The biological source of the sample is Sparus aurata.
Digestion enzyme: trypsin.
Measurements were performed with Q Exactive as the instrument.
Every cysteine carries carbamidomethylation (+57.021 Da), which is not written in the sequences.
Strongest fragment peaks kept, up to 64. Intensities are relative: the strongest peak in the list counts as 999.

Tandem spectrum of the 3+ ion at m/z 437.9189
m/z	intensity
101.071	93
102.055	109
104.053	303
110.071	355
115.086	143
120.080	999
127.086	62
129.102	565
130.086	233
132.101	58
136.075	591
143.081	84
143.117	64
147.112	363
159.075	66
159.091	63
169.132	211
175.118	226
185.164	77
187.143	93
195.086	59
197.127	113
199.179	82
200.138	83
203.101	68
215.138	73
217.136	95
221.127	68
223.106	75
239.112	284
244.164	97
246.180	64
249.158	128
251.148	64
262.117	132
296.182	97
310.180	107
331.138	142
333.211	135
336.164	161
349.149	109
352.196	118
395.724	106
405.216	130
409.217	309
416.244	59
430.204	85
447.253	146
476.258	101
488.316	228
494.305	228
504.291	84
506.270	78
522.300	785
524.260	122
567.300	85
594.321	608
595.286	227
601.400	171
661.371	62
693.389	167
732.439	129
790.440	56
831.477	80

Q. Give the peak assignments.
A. 147.112 y1, 246.180 y2, 333.211 y3, 447.253 y4, 594.321 y5, 693.389 y6, 790.440 y7, 395.724 y7 2+, 239.112 b2, 352.196 b3, 409.217 b4, 522.300 b5, 310.180 b6 2+, 129.102 y1-H2O, 130.086 y1-NH3, 504.291 b5-H2O, 494.305 a5, 169.132 internal PV-CO, 197.127 internal PV, 251.148 internal HL, 262.117 internal FN, 331.138 internal FNS-H2O, 349.149 internal FNS, 110.071 Imm-H, 120.080 Imm-F

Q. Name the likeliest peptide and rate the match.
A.
#1 THLGLPVFNSVK	confident